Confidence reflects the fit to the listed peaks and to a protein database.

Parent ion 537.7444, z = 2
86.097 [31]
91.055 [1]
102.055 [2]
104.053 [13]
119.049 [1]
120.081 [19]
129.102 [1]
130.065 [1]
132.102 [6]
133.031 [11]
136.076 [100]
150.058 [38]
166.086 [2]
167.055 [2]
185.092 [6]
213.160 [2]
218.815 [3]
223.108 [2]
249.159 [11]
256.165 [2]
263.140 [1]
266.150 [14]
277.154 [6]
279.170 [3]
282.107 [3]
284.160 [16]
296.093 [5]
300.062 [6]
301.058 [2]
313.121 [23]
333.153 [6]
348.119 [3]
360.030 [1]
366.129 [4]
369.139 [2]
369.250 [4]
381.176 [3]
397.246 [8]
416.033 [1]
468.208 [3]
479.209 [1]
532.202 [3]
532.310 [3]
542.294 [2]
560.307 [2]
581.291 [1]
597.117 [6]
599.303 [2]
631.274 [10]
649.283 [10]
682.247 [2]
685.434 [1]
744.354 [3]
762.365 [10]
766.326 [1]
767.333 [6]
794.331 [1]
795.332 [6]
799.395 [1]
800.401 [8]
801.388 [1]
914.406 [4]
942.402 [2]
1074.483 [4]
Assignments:
150.06  y1 +M
313.12  y2 +Y
366.13  b3 +YSD
649.28  b6 +PSV
762.37  b7 +L
348.12  b3-H2O
532.20  b5-H2O
631.27  b6-H2O
744.35  b7-H2O
223.11  a2
1074.48  p
185.09  int(PS)
213.16  int(VL)
249.16  int(LY-CO)
266.15  int(PSV-H2O)
277.15  int(LY)
284.16  int(PSV)
397.25  int(PSVL)
560.31  int(PSVLY)
86.10  imm L/I
104.05  imm M
136.08  imm Y
Top hit: YSDPSVLYM - 0.98
Mods: none
Elemental formula: C49H71N9O16S
Precursor error: +0.3 ppm
Intensity explained: 69%
Cleavages seen: 4 of 8
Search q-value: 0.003
Protein match: Histone deacetylase 4 (HDAC4, P56524)
Residues: 852-860
Measured neutral mass: 1073.474 Da
Residues the ladder does not order: Y1-D3, P4-V6

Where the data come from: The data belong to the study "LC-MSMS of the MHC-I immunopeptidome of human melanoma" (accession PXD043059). The sample was taken from Homo sapiens. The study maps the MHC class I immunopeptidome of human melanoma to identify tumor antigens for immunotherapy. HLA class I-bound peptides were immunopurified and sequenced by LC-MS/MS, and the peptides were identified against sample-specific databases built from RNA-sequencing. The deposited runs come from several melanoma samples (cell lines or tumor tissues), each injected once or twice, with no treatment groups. Sample conditions: extract: MHC class I immunoprecipitated peptides. No protease digestion was performed before the peptides were measured. Acquisition was done on orbitrap.